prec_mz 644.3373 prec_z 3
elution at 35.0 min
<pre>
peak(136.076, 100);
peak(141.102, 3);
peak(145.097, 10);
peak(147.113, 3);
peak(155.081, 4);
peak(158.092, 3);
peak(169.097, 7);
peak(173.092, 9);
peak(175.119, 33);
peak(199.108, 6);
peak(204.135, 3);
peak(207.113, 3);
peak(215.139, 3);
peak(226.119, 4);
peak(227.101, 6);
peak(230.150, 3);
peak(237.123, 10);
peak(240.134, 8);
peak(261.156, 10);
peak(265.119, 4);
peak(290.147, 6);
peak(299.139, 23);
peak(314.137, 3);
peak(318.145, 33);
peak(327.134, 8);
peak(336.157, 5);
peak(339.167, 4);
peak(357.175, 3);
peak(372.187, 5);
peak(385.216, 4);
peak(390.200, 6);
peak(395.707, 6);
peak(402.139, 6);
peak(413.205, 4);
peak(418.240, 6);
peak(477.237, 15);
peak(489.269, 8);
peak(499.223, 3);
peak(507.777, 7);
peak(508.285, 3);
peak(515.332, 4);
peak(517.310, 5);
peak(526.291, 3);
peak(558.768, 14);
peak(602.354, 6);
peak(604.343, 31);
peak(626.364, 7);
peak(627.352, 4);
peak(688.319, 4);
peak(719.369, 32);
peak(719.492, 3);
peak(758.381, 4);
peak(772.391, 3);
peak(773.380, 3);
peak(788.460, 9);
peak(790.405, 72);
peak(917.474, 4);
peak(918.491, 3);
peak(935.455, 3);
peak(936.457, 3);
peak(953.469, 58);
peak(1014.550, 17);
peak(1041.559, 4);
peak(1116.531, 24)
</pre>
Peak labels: y1 +K = 147.113, y2 +G = 204.135, y3 +G = 261.156, y4 +E = 390.200, y5 +V = 489.269, y6 +I = 602.354, y8 +SV = 788.460, y10 +PE = 1014.550, y10++ = 507.777, b6 = 688.319, b8 +TK = 917.474, y4-H2O = 372.187, y15-NH3++ = 772.391, b2-H2O = 240.134, a2 = 230.150
Call: KELSDDTKPESVIVEGGK
ID confidence: 90%
Calculated mass: 1929.9895 Da
Matched intensity: 14%
Cleavages seen: 9 of 17
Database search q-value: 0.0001
Observed mass: 1929.990 Da

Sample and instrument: Proteins were digested with trypsin. Run on Q Exactive, fragmented with HCD.